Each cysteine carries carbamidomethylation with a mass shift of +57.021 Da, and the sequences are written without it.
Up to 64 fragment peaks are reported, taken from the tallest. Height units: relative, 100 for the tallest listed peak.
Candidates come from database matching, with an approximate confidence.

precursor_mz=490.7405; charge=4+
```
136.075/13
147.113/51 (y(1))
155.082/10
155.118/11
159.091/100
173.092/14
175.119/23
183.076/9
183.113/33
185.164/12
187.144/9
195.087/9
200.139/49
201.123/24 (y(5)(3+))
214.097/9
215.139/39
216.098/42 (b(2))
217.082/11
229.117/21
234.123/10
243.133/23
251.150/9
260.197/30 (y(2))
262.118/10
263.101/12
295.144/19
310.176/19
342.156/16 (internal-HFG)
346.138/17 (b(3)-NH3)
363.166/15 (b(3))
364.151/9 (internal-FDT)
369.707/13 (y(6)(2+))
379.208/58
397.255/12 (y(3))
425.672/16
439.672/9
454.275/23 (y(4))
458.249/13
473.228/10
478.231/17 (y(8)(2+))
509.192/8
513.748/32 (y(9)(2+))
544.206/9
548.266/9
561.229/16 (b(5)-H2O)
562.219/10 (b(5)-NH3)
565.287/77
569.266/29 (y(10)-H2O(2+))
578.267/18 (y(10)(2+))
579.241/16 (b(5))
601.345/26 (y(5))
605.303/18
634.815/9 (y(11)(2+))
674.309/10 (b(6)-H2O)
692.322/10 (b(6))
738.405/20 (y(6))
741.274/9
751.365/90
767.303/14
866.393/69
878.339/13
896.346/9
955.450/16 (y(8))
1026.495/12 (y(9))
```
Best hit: TNFDTLLEAGCHFGHLK
Match confidence: confident
Could also be: n/a
Theoretical neutral mass: 1958.9309 Da
Mass error: +1.0 ppm
Backbone bonds with an ion: 13 of 16
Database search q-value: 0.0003
Observed mass: 1958.933 Da

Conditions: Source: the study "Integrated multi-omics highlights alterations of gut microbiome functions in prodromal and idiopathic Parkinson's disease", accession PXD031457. The sample: organism: human gut metagenome; material: feces. Enzymatic digestion was performed using trypsin. The mass spectrometer used for acquisition was Q Exactive HF.